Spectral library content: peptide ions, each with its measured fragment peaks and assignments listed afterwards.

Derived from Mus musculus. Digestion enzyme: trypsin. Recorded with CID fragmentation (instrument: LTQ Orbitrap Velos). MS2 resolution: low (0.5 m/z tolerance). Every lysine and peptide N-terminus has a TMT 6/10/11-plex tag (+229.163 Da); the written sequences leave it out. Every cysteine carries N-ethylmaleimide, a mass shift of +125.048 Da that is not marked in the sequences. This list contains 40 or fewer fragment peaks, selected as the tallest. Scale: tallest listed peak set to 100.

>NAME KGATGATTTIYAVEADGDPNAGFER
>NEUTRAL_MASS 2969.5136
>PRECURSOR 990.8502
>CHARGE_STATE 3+
|m/z|int|ion|
|:-:|:-:|:-:|
|1376.48|6|y13|
|1326.64|6||
|1277.56|7|y12|
|1196.63|6|b20^2+|
|1194.55|6||
|1148.47|9|y11|
|1130.59|5||
|1112.51|5||
|1092.08|8||
|1091.11|30|b18^2+|
|1077.42|6|y10|
|1005.15|11|b16^2+ or y19-H2O^2+|
|982.30|15||
|975.52|10||
|973.34|11||
|972.37|9||
|970.42|17||
|969.49|23||
|968.71|6||
|963.58|7||
|962.36|12||
|961.25|21||
|959.97|100||
|959.13|19||
|951.19|14||
|948.50|6||
|947.62|19|b15^2+|
|945.62|8||
|943.04|49||
|937.31|7||
|912.87|10||
|911.86|24|b14^2+|
|886.40|5||
|847.31|9|b13^2+|
|797.92|23|b12^2+|
|790.40|17|y7|
|762.51|9|b11^2+|
|681.14|7|b10^2+|
|624.81|5||
|615.80|5||
//
P(correct): 99%

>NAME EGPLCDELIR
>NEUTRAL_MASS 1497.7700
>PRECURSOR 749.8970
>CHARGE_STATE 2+
|m/z|int|ion|
|:-:|:-:|:-:|
|1344.57|21||
|1343.55|19||
|1342.62|22||
|1341.64|29||
|1340.53|11||
|1324.58|25|b9|
|1269.66|10||
|1211.50|29|b8|
|1141.53|10|y9 M+1|
|1140.48|49|y9|
|1098.42|42|b7|
|1083.50|16|y8|
|1042.54|12||
|970.49|15|b6 M+1|
|969.47|100|b6|
|943.46|28||
|942.41|17||
|941.42|10|a6|
|873.60|13||
|854.41|10|b5|
|769.43|16||
|768.44|12||
|740.98|17|parent-H2O^2+|
|733.89|25||
|731.37|21||
|730.34|20||
|729.06|9||
|689.40|8||
|686.74|10||
|670.26|16||
|626.35|14|b4|
|557.45|10||
|556.33|17||
|531.29|8|y4 M+1|
|530.41|79|y4|
|457.30|15||
|401.33|15|y3|
|359.17|17|b1|
|344.12|9||
|230.26|7||
//
P(correct): 99%

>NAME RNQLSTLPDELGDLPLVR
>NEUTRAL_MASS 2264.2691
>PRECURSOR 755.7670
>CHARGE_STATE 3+
|m/z|int|ion|
|:-:|:-:|:-:|
|1224.61|24||
|1223.54|23|y11|
|1043.55|13|b7 M+1|
|1042.58|16|b7|
|1026.53|19||
|1012.55|14|y9 M+1|
|1011.51|20|y9|
|946.12|15||
|891.69|14|b14^2+|
|883.48|19||
|882.47|20|y8|
|836.14|14||
|835.24|100|b13^2+|
|830.42|20||
|825.56|19||
|822.98|23||
|777.06|19||
|769.49|20|y7|
|749.32|12|b11^2+|
|747.03|23||
|741.70|22||
|740.51|13||
|738.41|17||
|735.00|14||
|723.07|21||
|708.27|27||
|699.92|39||
|698.97|13||
|692.57|46|b10^2+|
|680.53|18||
|641.56|19||
|628.19|93|b3 or b9^2+|
|622.27|22||
|612.48|20|y11^2+|
|598.38|29||
|597.40|50|y5|
|521.98|40|b7^2+|
|507.99|15||
|465.42|22|b6^2+|
|376.25|23||
//
P(correct): 99%